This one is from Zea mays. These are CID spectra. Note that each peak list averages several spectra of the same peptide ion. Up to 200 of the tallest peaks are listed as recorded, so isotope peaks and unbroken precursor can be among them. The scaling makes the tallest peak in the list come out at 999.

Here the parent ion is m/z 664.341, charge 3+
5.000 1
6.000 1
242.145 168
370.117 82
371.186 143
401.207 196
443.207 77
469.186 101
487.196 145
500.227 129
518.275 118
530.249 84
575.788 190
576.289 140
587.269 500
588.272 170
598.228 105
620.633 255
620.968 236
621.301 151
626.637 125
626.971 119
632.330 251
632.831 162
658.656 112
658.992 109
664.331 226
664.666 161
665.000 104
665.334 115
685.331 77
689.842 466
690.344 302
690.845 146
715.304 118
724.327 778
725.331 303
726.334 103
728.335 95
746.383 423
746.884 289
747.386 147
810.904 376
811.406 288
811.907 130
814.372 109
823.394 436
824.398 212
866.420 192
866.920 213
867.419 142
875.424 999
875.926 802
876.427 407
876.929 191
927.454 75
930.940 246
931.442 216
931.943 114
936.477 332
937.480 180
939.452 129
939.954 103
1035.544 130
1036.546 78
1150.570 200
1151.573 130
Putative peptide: IQEELDIDVLVHGEPER
Probability: 99%
Elemental formula: C86H139N23O31 | Calculated mass: 1990.0007 Da | Matched intensity: 91% | Bonds covered: 14 of 16 | Order taken from the database: P15-R17
Fragment annotation:
m/z 401.207: y3
m/z 530.249: y4
m/z 587.269: y5
m/z 724.327: y6
m/z 823.394: y7
m/z 936.477: y8
m/z 1035.544: y9
m/z 518.275: y9++
m/z 1150.570: y10
m/z 575.788: y10++
m/z 632.330: y11++
m/z 689.842: y12++
m/z 746.383: y13++
m/z 810.904: y14++
m/z 875.424: y15++
m/z 939.452: y16++
m/z 626.637: y16+++
m/z 242.145: b2
m/z 371.186: b3
m/z 500.227: b4
m/z 728.335: b6
m/z 866.420: y15-H2O++
m/z 930.940: y16-NH3++
m/z 658.656: p-NH3+++
m/z 664.331: p+++
m/z 443.207: internal-DIDV
m/z 487.196: internal-EELD
m/z 576.289: y10++ isotope
m/z 588.272: y5 isotope
m/z 626.971: y16+++ isotope
m/z 632.831: y11++ isotope
m/z 658.992: p-NH3+++ isotope
m/z 664.666: p+++ isotope
m/z 665.000: p+++ 2nd isotope
m/z 665.334: p+++ 3rd isotope
m/z 690.344: y12++ isotope
m/z 690.845: y12++ 2nd isotope
m/z 725.331: y6 isotope
m/z 726.334: y6 2nd isotope
m/z 746.884: y13++ isotope
m/z 747.386: y13++ 2nd isotope
m/z 811.406: y14++ isotope
m/z 811.907: y14++ 2nd isotope
m/z 824.398: y7 isotope
m/z 866.920: y15-H2O++ isotope
m/z 867.419: y15-H2O++ 2nd isotope
m/z 875.926: y15++ isotope
m/z 876.427: y15++ 2nd isotope
m/z 876.929: y15++ 3rd isotope
m/z 931.442: y16-NH3++ isotope
m/z 931.943: y16-NH3++ 2nd isotope
m/z 937.480: y8 isotope
m/z 939.954: y16++ isotope
m/z 1036.546: y9 isotope
m/z 1151.573: y10 isotope